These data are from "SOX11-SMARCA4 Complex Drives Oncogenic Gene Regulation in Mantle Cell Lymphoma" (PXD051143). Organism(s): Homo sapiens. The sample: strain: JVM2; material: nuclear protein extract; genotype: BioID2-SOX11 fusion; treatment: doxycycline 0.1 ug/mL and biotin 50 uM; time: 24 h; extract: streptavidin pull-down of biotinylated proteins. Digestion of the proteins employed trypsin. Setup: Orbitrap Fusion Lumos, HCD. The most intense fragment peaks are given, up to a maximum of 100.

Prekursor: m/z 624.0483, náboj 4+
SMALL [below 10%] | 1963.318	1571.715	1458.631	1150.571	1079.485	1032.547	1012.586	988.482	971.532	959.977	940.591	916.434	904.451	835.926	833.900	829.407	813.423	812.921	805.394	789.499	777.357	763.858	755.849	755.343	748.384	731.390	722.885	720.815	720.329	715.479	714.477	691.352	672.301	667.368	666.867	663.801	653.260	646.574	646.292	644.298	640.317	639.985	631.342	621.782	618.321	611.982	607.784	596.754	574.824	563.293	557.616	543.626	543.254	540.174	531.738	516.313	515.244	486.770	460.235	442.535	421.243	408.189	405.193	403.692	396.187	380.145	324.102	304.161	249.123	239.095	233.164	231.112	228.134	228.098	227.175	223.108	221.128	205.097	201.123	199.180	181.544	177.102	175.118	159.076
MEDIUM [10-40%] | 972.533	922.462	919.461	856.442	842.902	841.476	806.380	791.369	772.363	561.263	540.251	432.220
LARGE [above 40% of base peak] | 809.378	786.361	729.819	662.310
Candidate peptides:
1. KRYDQDLC(cam)YTDILFTEQER (99%)
Elemental formula: C108H165N29O37S; Monoisotopic mass: 2492.1642 Da; Error: -0.0 ppm; Matched intensity: 69%; Cleavages seen: 15 of 18; Source protein: 116 kDa U5 small nuclear ribonucleoprotein component (EFTUD2, Q15029); Position in protein: 159-177; Organism: Homo sapiens
Fragment assignments: 729.819 (b11^2); 809.378 (y6); 662.310 (y5); 786.361 (b12^2); 561.263 (y4); 922.462 (y7); 791.369 (y6-H2O); 432.220 (y3); 842.902 (b13^2); 919.461 (b7); 540.251 (b8^2); 806.380 (b6); 904.451 (y7-H2O); 720.815 (b11-H2O^2); 621.782 (b9^2); 777.357 (b12-H2O^2); 672.301 (b10^2); 175.118 (y1); 405.193 (y6^2); 1458.631 (b11); 540.174 (internal-C(cam)YTD); 396.187 (y6-H2O^2); 563.293 (b4); 227.175 (internal-IL); 543.254 (y4-H2O); 221.128 (internal-FT-CO); 199.180 (internal-IL-CO); 531.738 (b8-NH3^2); 691.352 (b5); 304.161 (y2); 644.298 (y5-H2O); 403.692 (b6^2); 460.235 (b7^2); 1150.571 (y9); 1079.485 (b8); 1571.715 (b12); 380.145 (internal-YTD); 916.434 (b14^2); 324.102 (internal-C(cam)Y); 231.112 (internal-FT-H2O); 833.900 (b13-H2O^2); 249.123 (internal-FT)